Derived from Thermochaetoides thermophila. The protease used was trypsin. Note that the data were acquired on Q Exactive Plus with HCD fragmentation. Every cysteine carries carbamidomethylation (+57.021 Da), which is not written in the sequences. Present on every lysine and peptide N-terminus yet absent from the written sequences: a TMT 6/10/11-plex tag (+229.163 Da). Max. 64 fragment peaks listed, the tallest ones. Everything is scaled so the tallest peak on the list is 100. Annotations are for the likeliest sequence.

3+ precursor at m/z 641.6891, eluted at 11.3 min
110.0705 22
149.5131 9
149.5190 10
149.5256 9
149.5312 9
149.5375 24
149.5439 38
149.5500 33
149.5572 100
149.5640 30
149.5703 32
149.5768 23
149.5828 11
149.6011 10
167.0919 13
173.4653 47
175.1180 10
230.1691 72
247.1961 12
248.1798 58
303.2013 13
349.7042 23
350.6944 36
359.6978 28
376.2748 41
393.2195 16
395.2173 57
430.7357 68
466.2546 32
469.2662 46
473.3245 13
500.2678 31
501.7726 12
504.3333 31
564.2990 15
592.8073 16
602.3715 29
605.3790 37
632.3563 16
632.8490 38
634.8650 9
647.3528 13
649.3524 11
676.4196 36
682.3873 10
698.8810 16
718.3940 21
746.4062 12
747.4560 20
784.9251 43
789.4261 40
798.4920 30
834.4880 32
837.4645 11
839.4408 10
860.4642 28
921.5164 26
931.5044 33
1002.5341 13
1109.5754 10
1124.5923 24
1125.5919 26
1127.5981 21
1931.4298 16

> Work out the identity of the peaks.
y1 at 376.2748 | y2 at 504.3333 | y3 at 605.3790 | y4 at 676.4196 | y5 at 747.4560 | y6 at 834.4880 | y7 at 921.5164 | b4 at 647.3528 | b5 at 718.3940 | b6 at 789.4261 | b7 at 860.4642 | b8 at 931.5044 | b9 at 1002.5341 | cleaved tag at 230.1691

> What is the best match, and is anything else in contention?
STQTAAAAASSAATQK (0.99)

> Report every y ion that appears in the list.
y1, y2, y3, y4, y5, y6 and y7.

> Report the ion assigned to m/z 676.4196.
m/z 676.4196 is y4: the last 4 residues (ATQK), charge 1+.

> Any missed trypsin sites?
No missed sites.

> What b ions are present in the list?
b4, b5, b6, b7, b8 and b9.